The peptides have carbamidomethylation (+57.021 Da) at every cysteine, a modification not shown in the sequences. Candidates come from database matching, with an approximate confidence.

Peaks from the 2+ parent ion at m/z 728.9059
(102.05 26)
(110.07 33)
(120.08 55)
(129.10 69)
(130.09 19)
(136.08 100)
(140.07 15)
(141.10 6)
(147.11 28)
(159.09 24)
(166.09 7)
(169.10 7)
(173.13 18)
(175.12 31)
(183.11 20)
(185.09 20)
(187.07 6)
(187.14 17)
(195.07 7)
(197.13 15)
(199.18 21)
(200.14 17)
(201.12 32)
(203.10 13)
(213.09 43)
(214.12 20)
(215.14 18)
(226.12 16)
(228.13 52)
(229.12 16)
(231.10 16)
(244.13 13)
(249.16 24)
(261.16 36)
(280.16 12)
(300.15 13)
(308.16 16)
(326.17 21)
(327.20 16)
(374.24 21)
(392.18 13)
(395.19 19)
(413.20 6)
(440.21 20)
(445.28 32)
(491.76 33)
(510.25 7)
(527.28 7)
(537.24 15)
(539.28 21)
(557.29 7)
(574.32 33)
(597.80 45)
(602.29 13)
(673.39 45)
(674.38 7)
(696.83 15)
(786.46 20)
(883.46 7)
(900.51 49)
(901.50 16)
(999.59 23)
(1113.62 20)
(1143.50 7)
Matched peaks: {"a(1)": 102.05, "y(1)-H2O": 129.10, "y(1)-NH3": 130.09, "y(1)": 147.11, "a(2)": 203.10, "b(2)-H2O": 213.09, "b(2)": 231.10, "y(2)-NH3": 244.13, "y(2)": 261.16, "int VEA": 300.15, "b(3)-H2O": 326.17, "int LNV": 327.20, "y(3)": 374.24, "b(4)-H2O": 440.21, "y(4)": 445.28, "b(5)-H2O": 539.28, "b(5)": 557.29, "y(5)": 574.32, "y(6)": 673.39, "y(7)": 786.46, "y(8)": 900.51, "y(9)": 999.59, "y(10)": 1113.62}
Best match: ETLNVNIVEALNK (high, 99%)
Modified residues: none
Calculated mass: 1455.7933 Da
Precursor mass error: +2.7 ppm
Backbone bonds with an ion: 11 of 12
Measured neutral mass: 1455.797 Da
Order not shown by the fragments: E1-T2

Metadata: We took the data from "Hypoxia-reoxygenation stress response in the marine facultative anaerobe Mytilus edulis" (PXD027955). Biological source: Mytilus edulis. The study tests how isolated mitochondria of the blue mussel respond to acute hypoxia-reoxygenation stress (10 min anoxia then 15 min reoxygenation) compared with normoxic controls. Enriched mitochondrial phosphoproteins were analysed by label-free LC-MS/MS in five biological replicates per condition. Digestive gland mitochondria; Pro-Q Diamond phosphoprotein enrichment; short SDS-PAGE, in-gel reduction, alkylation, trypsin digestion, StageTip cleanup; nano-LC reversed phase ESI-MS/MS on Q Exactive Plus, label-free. Recorded for this sample: material: digestive gland mitochondria; extract: phosphoprotein enrichment; treatment: hypoxia-reoxygenation (10 min anoxia, 15 min reoxygenation). Proteolysis: trypsin.